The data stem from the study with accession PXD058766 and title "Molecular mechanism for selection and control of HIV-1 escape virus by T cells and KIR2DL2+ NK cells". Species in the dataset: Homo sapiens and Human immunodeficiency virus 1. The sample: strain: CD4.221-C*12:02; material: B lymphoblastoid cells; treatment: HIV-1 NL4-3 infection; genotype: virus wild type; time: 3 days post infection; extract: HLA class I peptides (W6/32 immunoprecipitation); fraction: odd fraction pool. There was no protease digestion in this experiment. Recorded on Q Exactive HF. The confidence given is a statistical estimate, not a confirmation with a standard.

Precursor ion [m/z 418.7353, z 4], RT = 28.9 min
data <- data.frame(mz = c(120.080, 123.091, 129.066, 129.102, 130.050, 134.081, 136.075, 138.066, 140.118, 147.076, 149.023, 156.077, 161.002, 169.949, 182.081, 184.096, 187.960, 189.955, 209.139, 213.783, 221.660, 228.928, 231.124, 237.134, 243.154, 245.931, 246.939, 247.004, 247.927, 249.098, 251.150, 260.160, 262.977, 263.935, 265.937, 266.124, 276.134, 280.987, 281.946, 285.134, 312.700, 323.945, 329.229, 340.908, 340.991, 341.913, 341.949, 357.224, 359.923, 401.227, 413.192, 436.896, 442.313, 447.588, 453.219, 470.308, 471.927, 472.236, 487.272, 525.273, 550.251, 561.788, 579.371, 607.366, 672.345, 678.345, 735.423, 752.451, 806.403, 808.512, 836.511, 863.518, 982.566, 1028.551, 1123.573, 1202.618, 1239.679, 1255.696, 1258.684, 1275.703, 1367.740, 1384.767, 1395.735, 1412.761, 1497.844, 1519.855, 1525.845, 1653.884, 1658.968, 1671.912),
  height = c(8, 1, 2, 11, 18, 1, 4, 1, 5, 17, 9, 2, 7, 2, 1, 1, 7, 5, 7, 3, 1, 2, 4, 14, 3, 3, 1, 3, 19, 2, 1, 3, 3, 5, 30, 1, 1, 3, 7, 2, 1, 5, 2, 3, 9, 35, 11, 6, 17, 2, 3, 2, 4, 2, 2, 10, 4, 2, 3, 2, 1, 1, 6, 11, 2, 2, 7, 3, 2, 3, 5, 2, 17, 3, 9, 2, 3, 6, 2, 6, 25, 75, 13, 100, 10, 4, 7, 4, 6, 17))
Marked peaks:
| m/z | ion |
|---|---|
| 147.08 | y1 +Q |
| 260.16 | y2 +I |
| 525.27 | y4 +QH |
| 672.35 | y5 +F |
| 1202.62 | y9 |
| 357.22 | b3 +SRL |
| 470.31 | b4 +I |
| 607.37 | b5 +H |
| 735.42 | b6 +Q |
| 863.52 | b7 +K |
| 1275.70 | b10 +HFQ |
| 1412.76 | b11 +H |
| 1525.85 | b12 +I |
| 129.07 | y1-H2O |
| 130.05 | y1-NH3 |
| 982.57 | b8-H2O |
| 1258.68 | b10-NH3 |
| 1395.74 | b11-NH3 |
| 329.23 | a3 |
| 442.31 | a4 |
| 579.37 | a5 |
| 1384.77 | a11 |
| 1497.84 | a12 |
| 1671.91 | p |
| 413.19 | internal HFQ |
| 550.25 | internal HFQH |
| 120.08 | imm F |
Suggested sequence: SRLIHQKHFQHIQ, high
Modified residues: none
Molecular formula: C75H118N26O18
Calculated monoisotopic mass: 1670.9117 Da
Error: +0.2 ppm
Share of listed intensity explained: 50%
Precursor neutral mass: 1670.912 Da
Residues whose order the peaks leave open: S1-L3